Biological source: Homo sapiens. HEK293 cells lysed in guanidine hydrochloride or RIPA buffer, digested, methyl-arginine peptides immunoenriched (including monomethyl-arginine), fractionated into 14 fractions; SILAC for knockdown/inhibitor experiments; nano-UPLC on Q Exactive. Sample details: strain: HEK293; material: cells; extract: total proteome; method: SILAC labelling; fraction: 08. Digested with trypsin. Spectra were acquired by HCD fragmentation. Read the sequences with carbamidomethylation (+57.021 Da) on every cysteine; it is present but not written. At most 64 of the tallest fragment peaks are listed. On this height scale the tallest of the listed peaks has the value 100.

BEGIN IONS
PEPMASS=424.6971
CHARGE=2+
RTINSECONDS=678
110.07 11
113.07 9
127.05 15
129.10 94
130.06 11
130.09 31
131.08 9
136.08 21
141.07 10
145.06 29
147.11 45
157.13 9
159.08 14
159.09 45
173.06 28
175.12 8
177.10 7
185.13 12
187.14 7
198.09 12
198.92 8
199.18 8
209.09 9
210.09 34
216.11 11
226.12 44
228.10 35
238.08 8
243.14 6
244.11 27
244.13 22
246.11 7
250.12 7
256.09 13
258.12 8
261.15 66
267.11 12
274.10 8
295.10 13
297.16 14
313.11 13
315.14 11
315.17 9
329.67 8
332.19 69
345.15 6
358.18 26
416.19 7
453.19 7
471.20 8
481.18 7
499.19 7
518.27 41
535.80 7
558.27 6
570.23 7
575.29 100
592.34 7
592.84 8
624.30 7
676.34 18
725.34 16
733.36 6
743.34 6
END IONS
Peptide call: DGTGWANK
Certainty: very high, 99%
Alternatives: nothing close
Modified residues: none | Calculated monoisotopic mass: 847.3824 Da | Backbone bonds with an ion: 7 of 7 | From protein: Protein PRRC2B (PRRC2B, Q5JSZ5) | Location: 83-90 | Observed mass: 847.380 Da | Order not shown by the fragments: none
Explained peaks:
| m/z | ion |
|---|---|
| 147.11 | y1 |
| 261.15 | y2 |
| 332.19 | y3 |
| 518.27 | y4 |
| 575.29 | y5 |
| 676.34 | y6 |
| 733.36 | y7 |
| 173.06 | b2 |
| 274.10 | b3 |
| 129.10 | y1-H2O |
| 130.09 | y1-NH3 |
| 243.14 | y2-H2O |
| 244.13 | y2-NH3 |
| 315.17 | y3-NH3 |
| 558.27 | y5-NH3 |
| 329.67 | y6-H2O 2+ |
| 358.18 | y7-H2O 2+ |
| 256.09 | b3-H2O |
| 313.11 | b4-H2O |
| 499.19 | b5-H2O |
| 570.23 | b6-H2O |
| 145.06 | a2 |
| 246.11 | a3 |
| 131.08 | int(GT-CO) |
| 141.07 | int(GT-H2O) |
| 159.08 | int(GT) |
| 216.11 | int(GW-CO) |
| 244.11 | int(GW) |
| 258.12 | int(WA) |
| 315.14 | int(GWA) |
| 345.15 | int(TGW) |
| 416.19 | int(TGWA) |
| 159.09 | imm W |